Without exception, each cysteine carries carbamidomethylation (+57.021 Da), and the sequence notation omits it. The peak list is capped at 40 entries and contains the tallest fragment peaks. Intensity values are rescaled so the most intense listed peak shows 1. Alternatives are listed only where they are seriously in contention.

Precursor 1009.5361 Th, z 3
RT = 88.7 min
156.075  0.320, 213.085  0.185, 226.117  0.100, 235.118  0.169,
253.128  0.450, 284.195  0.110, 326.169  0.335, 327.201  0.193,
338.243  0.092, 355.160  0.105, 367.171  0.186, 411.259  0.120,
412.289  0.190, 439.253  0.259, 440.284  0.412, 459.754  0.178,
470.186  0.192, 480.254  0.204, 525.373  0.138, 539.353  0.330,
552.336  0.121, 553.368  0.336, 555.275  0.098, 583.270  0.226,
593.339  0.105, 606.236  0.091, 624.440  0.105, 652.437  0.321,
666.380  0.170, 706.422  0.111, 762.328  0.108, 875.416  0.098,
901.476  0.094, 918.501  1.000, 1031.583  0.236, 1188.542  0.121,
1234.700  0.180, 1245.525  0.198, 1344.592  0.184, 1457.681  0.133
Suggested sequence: GVIGLIVPQEDLPYTEDGVIPDLIINPH
Confidence in the match: 0.90
Could also be: nothing close
Monoisotopic mass: 3025.6012 Da
Precursor mass error: -4.9 ppm
Matched intensity: 82%
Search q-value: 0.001
Termini: one end was not made by the enzyme
Order not fixed by the main ion series: G1-G4, P8-L12, P13-V19, P21-D22
Matched peaks:
918.501  y8
253.128  y2
440.284  b5
553.368  b6
326.169  internal DLP
652.437  b7
156.075  y1
439.253  internal IPDL
1031.583  y9
583.270  internal PQEDL
480.254  y4
327.201  b4
470.186  internal PQED
412.289  a5
367.171  y3
213.085  internal PD
1234.700  b12
459.754  y8^2
666.380  internal PDLIIN
235.118  y2-H2O
525.373  a6
552.336  internal PDLII
706.422  y6
284.195  internal IGL
624.440  a7
355.160  internal PQE
593.339  y5
226.117  internal PQ
901.476  y8-NH3
606.236  internal PYTED

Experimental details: The sample comes from Methanococcus maripaludis. Sample conditions: material: Strep-Tactin affinity-purified protein complexes. Digestion of the proteins employed trypsin. Measured on Orbitrap Fusion Lumos.